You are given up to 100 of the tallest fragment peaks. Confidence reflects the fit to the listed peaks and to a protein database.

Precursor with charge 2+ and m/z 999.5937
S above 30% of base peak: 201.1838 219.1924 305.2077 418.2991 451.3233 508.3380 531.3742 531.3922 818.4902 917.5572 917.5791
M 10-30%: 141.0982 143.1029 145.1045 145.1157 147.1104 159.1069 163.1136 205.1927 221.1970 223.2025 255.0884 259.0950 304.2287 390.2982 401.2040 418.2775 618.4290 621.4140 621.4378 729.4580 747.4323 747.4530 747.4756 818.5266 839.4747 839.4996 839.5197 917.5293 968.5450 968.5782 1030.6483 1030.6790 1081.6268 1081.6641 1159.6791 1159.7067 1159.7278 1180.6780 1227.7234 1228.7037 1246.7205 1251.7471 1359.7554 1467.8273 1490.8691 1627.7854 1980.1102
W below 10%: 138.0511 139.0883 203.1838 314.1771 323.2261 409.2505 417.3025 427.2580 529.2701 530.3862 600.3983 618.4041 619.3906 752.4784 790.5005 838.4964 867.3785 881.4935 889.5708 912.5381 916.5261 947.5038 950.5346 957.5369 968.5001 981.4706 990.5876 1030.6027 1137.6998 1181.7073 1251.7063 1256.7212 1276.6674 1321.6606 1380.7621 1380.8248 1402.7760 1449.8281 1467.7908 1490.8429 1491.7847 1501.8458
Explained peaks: [(390.30, "a1"), (401.20, "int LSEA"), (418.30, "b1"), (451.32, "y1"), (508.34, "y2"), (531.37, "b2"), (600.40, "b3-H2O"), (618.40, "b3"), (621.41, "y3"), (729.46, "b4-H2O"), (747.45, "b4"), (752.48, "y4"), (790.50, "a5"), (818.49, "b5"), (839.50, "y5"), (917.56, "b6"), (950.53, "y6-H2O"), (968.55, "y6"), (990.59, "prec-H2O(2+)"), (1030.65, "b7"), (1081.63, "y7"), (1159.68, "b8"), (1180.68, "y8"), (1228.70, "b9-H2O"), (1246.72, "b9"), (1251.75, "y9"), (1359.76, "b10-H2O"), (1380.76, "y10"), (1467.79, "y11"), (1490.84, "b11")]
Matches: {"[iTRAQ8plex]-LLSEAVLESMIGK[iTRAQ8plex]": 0.99}
Modifications: an iTRAQ 8-plex tag on the N-terminus and an iTRAQ 8-plex tag on K13
Molecular formula: C75[13C]14H156N20[15N]2O26S
Precursor error: +1.8 ppm
Intensity explained: 42%
Bond coverage: 12 of 12
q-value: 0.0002
Order not fixed by the main ion series: none

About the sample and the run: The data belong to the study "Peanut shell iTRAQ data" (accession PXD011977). Sample from Arachis hypogaea. Protein cleavage by trypsin. The measurements were made on TripleTOF 5600.